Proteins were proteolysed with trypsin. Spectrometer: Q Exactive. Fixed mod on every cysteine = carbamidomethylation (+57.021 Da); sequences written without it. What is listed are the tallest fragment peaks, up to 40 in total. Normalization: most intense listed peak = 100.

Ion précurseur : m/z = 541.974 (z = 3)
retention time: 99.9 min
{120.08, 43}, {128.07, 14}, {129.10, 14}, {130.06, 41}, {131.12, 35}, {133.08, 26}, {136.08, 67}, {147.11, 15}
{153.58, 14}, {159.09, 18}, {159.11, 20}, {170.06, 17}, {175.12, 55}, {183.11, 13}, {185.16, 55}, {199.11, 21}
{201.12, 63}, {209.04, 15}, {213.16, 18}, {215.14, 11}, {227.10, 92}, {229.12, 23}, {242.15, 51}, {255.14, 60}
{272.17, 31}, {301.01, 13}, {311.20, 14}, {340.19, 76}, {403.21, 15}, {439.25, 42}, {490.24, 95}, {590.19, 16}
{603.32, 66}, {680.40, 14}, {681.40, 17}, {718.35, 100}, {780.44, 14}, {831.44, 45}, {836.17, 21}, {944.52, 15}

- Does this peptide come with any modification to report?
  Negative.

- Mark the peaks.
  175.12: y1 +R; 272.17: y2 +P; 403.21: y3 +M; 490.24: y4 +S; 603.32: y5 +I; 718.35: y6 +D; 831.44: y7 +L; 944.52: y8 +L; 242.15: b2 +LQ; 680.40: b6; 255.14: y2-NH3; 311.20: a3; 183.11: int(IS-H2O); 185.16: int(LV-CO); 199.11: int(PE-CO); 201.12: int(IS); 213.16: int(LV); 227.10: int(PE); 229.12: int(LD); 340.19: int(PEL); 439.25: int(PELV)

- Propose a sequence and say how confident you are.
  LQPELVLLDISMPR - 99%

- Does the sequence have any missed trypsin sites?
  None.